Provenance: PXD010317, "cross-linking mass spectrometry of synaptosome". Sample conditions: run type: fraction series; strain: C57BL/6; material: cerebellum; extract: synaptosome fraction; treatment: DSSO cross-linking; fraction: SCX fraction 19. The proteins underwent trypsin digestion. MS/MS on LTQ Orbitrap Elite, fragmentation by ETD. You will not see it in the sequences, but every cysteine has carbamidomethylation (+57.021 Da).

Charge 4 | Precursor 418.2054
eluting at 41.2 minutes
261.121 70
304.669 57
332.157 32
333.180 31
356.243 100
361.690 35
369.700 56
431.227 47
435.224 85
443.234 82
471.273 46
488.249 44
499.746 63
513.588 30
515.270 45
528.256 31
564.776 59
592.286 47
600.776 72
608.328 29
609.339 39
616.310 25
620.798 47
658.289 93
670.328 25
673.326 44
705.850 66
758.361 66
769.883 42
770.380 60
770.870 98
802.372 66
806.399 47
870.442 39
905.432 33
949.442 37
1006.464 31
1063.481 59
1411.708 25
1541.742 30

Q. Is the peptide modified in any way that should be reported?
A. No modification to report.

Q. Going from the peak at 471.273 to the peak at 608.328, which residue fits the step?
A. They sit 137.055 apart, and that matches histidine (H) (residue mass 137.059).

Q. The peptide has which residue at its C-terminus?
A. Lysine, i.e. K.

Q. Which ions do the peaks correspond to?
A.
356.243  z3 +KPK
471.273  z4 +D
608.328  z5 +H
304.669  z5++
333.180  z6++ +G
361.690  z7++ +G
435.224  z8++ +F
499.746  z9++ +E
528.256  z10++ +G
592.286  z12++ +AG
620.798  z13++ +G
670.328  z14++ +V
705.850  z15++ +A
769.883  z16++ +Q
513.588  z16+++
261.121  c2 +DQ
332.157  c3 +A
431.227  c4 +V
488.249  c5 +G
616.310  c7 +AG
673.326  c8 +G
802.372  c9 +E
949.442  c10 +F
1006.464  c11 +G
1063.481  c12 +G
600.776  c13++ +H
658.289  c14++ +D
770.870  c16++ +KP
609.339  z5+H
1411.708  z15+H
770.380  z16++ isotope

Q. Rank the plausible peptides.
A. DQAVGAGGEFGGHDKPK, probability 99%

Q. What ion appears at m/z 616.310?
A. m/z 616.310 is c7: the first 7 residues (DQAVGAG), charge 1+.